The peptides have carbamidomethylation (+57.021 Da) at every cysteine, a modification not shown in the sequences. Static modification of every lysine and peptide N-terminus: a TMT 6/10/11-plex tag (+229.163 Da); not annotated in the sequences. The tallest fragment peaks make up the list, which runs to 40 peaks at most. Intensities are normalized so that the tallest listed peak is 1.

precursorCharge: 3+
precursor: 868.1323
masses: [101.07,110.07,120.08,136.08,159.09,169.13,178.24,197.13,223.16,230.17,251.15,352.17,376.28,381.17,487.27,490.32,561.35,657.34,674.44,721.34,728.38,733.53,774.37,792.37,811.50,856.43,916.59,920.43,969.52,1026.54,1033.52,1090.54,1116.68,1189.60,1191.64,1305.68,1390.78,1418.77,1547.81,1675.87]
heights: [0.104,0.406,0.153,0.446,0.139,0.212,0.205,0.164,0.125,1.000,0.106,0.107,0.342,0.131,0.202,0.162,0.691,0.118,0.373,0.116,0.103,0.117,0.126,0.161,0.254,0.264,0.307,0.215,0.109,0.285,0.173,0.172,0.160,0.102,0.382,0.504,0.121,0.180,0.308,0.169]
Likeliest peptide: EGAM[Oxidation]SAQLGYPVVGWHIANK
P(correct): 0.99
Modified residues: oxidation on M4
Chemical formula: C112[13C]8H186N28[15N]2O32S
Mass error: -1.1 ppm
Share of listed intensity explained: 71%
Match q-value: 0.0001
Protein: Dystroglycan 1 (DAG1, Q14118)
Residues: 283-302
Observed mass: 2601.375 Da
Residues the ladder does not order: E1-A3, M4-S5, Y10-W15
Fragment ions: y1+ = 376.28; y2+ = 490.32; y3+ = 561.35; y4+ = 674.44; y5+ = 811.50; b3+ = 487.27; b5+ = 721.34; b6+ = 792.37; b7+ = 920.43; b8+ = 1033.52; b9+ = 1090.54; b5-CH4SO+ = 657.34; b6-CH4SO+ = 728.38; b6-H2O+ = 774.37; b7-CH4SO+ = 856.43; b8-CH4SO+ = 969.52; b9-CH4SO+ = 1026.54; b10-CH4SO+ = 1189.60; int PV-CO = 169.13; int PV = 197.13; int HI-CO = 223.16; int HI = 251.15; int GWH = 381.17; imm(Q) = 101.07; imm(H) = 110.07; imm(Y) = 136.08; imm(W) = 159.09; cleaved tag = 230.17

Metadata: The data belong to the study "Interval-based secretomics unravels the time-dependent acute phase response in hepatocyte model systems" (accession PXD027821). Source species: Homo sapiens. Digestion protease: trypsin. The data come from Q Exactive.